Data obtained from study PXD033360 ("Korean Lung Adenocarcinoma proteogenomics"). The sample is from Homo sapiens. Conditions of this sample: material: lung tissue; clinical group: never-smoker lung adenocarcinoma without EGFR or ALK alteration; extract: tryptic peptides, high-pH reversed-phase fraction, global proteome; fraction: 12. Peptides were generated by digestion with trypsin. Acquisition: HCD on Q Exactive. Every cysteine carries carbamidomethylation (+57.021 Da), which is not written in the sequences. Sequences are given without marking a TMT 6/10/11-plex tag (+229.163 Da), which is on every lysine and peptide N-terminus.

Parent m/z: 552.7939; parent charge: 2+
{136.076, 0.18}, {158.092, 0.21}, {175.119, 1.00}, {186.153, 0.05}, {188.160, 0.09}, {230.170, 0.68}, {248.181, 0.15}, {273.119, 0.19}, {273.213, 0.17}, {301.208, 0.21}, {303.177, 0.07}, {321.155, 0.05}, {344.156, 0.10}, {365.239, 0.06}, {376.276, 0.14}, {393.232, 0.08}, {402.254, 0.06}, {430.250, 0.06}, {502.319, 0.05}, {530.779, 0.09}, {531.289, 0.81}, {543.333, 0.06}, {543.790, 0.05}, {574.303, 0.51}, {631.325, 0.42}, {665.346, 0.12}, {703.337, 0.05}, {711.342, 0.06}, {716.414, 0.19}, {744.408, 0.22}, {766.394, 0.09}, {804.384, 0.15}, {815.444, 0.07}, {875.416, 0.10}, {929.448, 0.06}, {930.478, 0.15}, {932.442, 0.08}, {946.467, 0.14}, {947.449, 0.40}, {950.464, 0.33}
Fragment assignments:
- y_1, 175.12
- y_5, 531.29
- intact tag, 230.17
- b_4, 574.30
- b_5, 631.33
- b_6, 744.41
- b_1, 301.21
- y_1-NH3, 158.09
- a_6, 716.41
- y_2-NH3, 273.12
- a_1, 273.21
- y_8, 804.38
- b_8, 930.48
- y_3-NH3, 344.16
- b_7, 815.44
- b_2, 402.25
- y_7, 703.34
- precursor-H2O²⁺, 543.79
Sequence: ATGDGLADR
Match probability: 99%
Modifications: only the fixed ones; Elemental formula: C42[13C]4H78N13[15N]O17; Mass error: -3.7 ppm; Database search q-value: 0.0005; Source protein: A-kinase anchor protein 17A (AKAP17A, Q02040); Protein's organism: Homo sapiens